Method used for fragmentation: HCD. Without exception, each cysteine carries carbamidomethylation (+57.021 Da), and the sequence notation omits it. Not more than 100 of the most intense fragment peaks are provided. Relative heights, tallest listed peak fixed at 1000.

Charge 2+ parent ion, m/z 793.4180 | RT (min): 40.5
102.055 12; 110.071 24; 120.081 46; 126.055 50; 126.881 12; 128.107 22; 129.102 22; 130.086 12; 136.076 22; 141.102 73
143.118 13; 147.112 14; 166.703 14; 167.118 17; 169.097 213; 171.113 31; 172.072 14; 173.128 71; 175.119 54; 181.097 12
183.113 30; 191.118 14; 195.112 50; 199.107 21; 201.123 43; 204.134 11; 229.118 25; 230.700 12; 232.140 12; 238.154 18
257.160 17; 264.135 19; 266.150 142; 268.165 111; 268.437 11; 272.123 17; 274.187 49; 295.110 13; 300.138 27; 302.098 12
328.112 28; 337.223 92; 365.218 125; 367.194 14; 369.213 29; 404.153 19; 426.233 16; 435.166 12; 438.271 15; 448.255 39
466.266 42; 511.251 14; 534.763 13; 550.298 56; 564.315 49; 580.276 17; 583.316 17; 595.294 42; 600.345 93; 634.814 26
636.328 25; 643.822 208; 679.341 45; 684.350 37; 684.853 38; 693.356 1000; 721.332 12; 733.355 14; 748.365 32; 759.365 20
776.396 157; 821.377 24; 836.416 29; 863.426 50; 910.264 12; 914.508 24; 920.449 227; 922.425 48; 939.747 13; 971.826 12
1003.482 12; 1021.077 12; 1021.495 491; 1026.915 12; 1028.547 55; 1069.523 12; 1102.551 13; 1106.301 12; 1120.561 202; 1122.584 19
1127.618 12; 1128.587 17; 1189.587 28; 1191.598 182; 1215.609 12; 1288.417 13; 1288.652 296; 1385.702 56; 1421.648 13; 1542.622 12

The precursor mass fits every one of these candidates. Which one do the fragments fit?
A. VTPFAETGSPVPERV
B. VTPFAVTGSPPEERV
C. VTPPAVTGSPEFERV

Best fit: C

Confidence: 99%
Peaks accounted for: 274.187: y2, 550.298: y4, 679.341: y5, 776.396: y6, 863.426: y7, 920.449: y8, 1021.495: y9, 511.251: y9^2+, 1120.561: y10, 1191.598: y11, 1288.652: y12, 1385.702: y13, 693.356: y13^2+, 201.123: b2, 466.266: b5, 257.160: y2-NH3, 759.365: y6-NH3, 1003.482: y9-H2O, 1102.551: y10-H2O, 684.350: y13-H2O^2+, 183.113: b2-H2O, 448.255: b5-H2O, 173.128: a2, 438.271: a5, 141.102: PA-CO internal, 143.118: AV-CO internal, 167.118: PP-CO internal, 169.097: PA internal, 171.113: AV internal, 181.097: TP-H2O internal, 195.112: PP internal, 199.107: TP internal, 266.150: PPA internal, 268.165: PAV internal, 365.218: PPAV internal, 369.213: PAVT internal, 426.233: PAVTG internal, 102.055: imm. E, 120.081: imm. F, 684.853: y13-H2O^2+ 13C